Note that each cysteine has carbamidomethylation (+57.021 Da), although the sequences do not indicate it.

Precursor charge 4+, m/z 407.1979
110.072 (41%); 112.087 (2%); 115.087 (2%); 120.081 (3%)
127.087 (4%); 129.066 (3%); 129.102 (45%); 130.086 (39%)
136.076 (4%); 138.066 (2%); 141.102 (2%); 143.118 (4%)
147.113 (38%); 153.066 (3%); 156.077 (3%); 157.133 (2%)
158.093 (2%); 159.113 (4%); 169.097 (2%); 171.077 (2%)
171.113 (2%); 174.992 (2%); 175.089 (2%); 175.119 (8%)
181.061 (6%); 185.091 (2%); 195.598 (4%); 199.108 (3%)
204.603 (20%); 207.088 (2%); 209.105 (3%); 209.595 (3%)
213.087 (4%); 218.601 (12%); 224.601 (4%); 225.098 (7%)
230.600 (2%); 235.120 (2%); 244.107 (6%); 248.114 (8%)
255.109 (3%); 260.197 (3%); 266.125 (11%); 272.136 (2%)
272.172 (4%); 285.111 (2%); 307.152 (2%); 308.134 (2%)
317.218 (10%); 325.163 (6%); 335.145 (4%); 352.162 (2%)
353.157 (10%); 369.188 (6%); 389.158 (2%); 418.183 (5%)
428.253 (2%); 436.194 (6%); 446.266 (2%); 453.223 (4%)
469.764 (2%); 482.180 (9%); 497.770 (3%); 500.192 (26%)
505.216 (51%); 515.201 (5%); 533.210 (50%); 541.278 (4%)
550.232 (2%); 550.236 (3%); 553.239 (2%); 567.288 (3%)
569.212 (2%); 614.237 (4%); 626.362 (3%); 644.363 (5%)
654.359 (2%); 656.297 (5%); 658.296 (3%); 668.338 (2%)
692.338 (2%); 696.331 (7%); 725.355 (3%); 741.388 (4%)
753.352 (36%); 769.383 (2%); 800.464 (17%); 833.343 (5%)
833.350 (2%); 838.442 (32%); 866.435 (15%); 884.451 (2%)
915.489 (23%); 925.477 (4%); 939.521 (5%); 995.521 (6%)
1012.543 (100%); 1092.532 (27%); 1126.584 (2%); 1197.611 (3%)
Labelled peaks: 147.113 [y1], 260.197 [y2], 317.218 [y3], 159.113 [y3(2+)], 446.266 [y4], 644.363 [y6], 800.464 [y7], 915.489 [y8], 1012.543 [y9], 1126.584 [y10], 129.066 [b2], 266.125 [b3], 353.157 [b4], 500.192 [b5], 614.237 [b6], 129.102 [y1-H2O], 130.086 [y1-NH3], 428.253 [y4-H2O], 995.521 [y9-NH3], 497.770 [y9-H2O(2+)], 248.114 [b3-H2O], 335.145 [b4-H2O], 436.194 [b5-CH4SO], 482.180 [b5-H2O], 550.236 [b6-CH4SO], 325.163 [a4], 143.118 [internal GL-CO], 171.113 [internal GL], 185.091 [internal PD-CO], 199.108 [internal PT], 207.088 [internal HS-H2O], 209.105 [internal AH], 213.087 [internal PD], 225.098 [internal HS], 272.136 [internal DR], 369.188 [internal PDR], 567.288 [internal PDRPT], 696.331 [internal PDRPTE], 110.072 [immonium H], 112.087 [immonium R-NH3]
Peptide: GAHSM[+15.9949]NPDRPTEGLK, probability 99%
Modifications: oxidation on M5
Mass error: -0.2 ppm
Explained intensity: 54%
Cleavages seen: 12 of 14
Observed mass: 1624.762 Da
Order taken from the database: G1-A2, P10-T11

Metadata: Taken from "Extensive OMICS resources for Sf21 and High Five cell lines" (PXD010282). Species in the dataset: Spodoptera frugiperda and Trichoplusia ni. Sample conditions: strain: Sf21; material: cells; extract: tryptic peptides, high pH reversed-phase prefractionated; method: MaxQuant Andromeda peak list, HCD FTMS. Digestion protease: trypsin. Fragment m/z values are singly charged equivalents where a charge could be assigned, and as recorded otherwise.